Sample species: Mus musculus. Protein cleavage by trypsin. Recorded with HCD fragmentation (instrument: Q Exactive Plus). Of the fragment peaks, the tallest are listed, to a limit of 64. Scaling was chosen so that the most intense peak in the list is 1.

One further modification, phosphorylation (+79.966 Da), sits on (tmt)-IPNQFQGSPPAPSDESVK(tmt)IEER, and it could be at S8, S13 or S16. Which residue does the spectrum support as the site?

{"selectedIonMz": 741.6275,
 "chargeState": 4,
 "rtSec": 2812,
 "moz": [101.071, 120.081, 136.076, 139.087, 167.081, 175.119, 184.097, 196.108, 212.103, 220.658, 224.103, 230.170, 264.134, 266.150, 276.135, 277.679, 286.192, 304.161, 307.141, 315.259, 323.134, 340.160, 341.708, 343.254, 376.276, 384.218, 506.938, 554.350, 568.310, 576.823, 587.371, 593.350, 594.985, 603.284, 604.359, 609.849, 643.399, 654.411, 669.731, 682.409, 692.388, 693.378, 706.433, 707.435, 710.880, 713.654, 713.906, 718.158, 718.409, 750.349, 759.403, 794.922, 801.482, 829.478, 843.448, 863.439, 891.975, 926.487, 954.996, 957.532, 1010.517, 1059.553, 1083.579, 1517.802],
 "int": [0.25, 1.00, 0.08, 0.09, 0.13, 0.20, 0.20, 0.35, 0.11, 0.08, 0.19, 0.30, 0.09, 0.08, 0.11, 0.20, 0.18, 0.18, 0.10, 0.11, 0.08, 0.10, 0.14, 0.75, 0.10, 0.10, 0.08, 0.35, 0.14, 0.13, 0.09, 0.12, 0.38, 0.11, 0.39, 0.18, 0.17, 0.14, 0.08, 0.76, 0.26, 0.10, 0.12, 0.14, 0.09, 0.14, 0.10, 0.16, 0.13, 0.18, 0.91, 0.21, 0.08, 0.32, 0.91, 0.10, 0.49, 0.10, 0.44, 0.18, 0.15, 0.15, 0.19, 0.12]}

Agreement with y11^2+ at 759.403, y13^2+ at 843.448 and y14^2+ at 891.975 is found for S8 but not for S13. Localization to S8 is in line with y11^2+ at 759.403, y13^2+ at 843.448 and y14^2+ at 891.975; localization to S16 is not. (tmt)-IPNQFQGS(ph)PPAPSDESVK(tmt)IEER, with S8 as the site.

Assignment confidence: almost certain, 99%
Ions assigned:
120.081: F immonium
759.403: y11^2+
843.448: y13^2+
682.409: b4
343.254: b1
891.975: y14^2+
954.996: y16-98^2+
594.985: y14^3+
554.350: b3
829.478: b5
230.170: whole tag
101.071: Q immonium
794.922: y12^2+
175.119: y1
1083.579: b8-98
609.849: y8^2+
957.532: b6
304.161: y2
654.411: a4
1517.802: y11
315.259: a1
212.103: internal PN
276.135: internal QF
340.160: internal PNQ
926.487: y15-98^2+
710.880: y10^2+
801.482: a5
266.150: internal PPA